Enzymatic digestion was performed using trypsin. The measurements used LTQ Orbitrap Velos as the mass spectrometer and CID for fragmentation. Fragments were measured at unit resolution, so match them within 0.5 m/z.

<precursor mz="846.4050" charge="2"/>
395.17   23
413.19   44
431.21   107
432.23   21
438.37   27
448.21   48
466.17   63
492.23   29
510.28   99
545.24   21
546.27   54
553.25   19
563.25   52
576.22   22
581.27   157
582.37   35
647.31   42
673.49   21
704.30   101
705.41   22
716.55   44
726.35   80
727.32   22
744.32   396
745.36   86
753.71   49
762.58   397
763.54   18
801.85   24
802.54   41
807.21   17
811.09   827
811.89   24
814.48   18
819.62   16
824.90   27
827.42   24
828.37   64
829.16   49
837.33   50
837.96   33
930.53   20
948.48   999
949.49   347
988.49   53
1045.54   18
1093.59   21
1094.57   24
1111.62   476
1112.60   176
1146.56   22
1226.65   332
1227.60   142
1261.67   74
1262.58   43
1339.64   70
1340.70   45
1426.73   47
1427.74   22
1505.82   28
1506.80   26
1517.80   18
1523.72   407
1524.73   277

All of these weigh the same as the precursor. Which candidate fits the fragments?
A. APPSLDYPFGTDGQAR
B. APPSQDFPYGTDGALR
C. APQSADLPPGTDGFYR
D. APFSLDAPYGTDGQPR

A, which is APPSLDYPFGTDGQAR.

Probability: 0.99
Assigned peaks: 431.21 -> y4+, 546.27 -> y5+, 647.31 -> y6+, 704.30 -> y7+, 948.48 -> y9+, 1111.62 -> y10+, 1226.65 -> y11+, 1339.64 -> y12+, 1426.73 -> y13+, 1523.72 -> y14+, 762.58 -> y14++, 811.09 -> y15++, 581.27 -> b6+, 744.32 -> b7+, 988.49 -> b9+, 1045.54 -> b10+, 1146.56 -> b11+, 1261.67 -> b12+, 1517.80 -> b15+, 413.19 -> y4-H2O+, 930.53 -> y9-H2O+, 1093.59 -> y10-H2O+, 1094.57 -> y10-NH3+, 1505.82 -> y14-H2O+, 448.21 -> b5-H2O+, 563.25 -> b6-H2O+, 726.35 -> b7-H2O+, 438.37 -> a5+, 432.23 -> y4+ isotope, 582.37 -> b6+ isotope, 705.41 -> y7+ isotope, 745.36 -> b7+ isotope, 949.49 -> y9+ isotope, 1112.60 -> y10+ isotope, 1227.60 -> y11+ isotope, 1262.58 -> b12+ isotope, 1340.70 -> y12+ isotope, 1427.74 -> y13+ isotope, 1506.80 -> y14-H2O+ isotope, 1524.73 -> y14+ isotope